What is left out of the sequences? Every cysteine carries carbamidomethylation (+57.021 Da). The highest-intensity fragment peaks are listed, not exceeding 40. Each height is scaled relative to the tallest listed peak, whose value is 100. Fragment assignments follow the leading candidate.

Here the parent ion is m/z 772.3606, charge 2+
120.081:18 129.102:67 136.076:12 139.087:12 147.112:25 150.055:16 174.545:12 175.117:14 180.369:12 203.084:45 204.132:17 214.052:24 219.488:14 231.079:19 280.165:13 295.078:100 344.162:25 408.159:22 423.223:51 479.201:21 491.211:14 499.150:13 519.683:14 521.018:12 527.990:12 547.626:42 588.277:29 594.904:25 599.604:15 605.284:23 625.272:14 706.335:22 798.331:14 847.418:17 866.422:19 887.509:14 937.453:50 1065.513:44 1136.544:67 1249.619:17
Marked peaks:
mz,ion
147.11,y1 +K
423.22,y3 +FE
866.42,y7
937.45,y8 +A
1065.51,y9 +Q
1136.54,y10 +A
1249.62,y11 +L
295.08,b2 +M[Oxidation]M[Oxidation]
408.16,b3 +L
479.20,b4 +A
129.10,y1-18
231.08,b2-64
344.16,b3-64
120.08,imm F
Candidate sequences:
1. M[Oxidation]M[Oxidation]LAQAQESVFEK | 0.99
Chemical formula: C65H106N16O23S2; Matched intensity: 54%; Bonds covered: 7 of 12; From protein: Rhophilin-2 (Rhpn2, Q8BWR8); Protein's organism: Mus musculus; Neutral mass: 1542.707 Da

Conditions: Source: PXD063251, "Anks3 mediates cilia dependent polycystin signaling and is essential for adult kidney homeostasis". Sample: Mus musculus. Peptides were generated by digestion with trypsin. Instrument of acquisition: Q Exactive Plus.